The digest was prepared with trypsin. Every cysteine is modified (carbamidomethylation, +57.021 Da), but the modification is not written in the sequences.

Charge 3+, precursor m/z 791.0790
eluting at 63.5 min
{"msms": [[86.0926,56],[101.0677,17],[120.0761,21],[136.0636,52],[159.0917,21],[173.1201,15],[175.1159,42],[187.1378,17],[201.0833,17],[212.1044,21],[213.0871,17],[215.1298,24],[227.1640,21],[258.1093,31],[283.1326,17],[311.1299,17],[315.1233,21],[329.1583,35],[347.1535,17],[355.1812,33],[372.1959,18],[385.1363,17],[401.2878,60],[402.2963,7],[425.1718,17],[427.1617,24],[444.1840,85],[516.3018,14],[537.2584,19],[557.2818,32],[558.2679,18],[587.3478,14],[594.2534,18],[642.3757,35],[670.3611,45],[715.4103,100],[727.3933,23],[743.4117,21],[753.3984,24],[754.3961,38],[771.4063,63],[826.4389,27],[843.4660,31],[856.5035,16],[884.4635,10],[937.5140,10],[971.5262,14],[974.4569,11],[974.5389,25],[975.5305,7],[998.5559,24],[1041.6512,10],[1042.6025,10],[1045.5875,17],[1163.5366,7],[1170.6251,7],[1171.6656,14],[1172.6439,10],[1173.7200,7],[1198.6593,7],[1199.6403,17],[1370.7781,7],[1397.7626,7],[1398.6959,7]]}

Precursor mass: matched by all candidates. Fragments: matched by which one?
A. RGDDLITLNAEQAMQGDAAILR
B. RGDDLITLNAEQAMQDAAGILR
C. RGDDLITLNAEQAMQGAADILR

The answer is C.

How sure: 99%
Peak assignments:
ion	m/z
y1	175.1159
y3	401.2878
y4	516.3018
y5	587.3478
y7	715.4103
y8	843.4660
y9	974.5389
y10	1045.5875
b3	329.1583
b4	444.1840
b5	557.2818
b6	670.3611
b7	771.4063
b8	884.4635
b9	998.5559
y8-NH3	826.4389
b4-NH3	427.1617
b7-H2O	753.3984
b7-NH3	754.3961
a7	743.4117
int AE	201.0833
int EQ	258.1093
y3 M+1	402.2963
y9 M+1	975.5305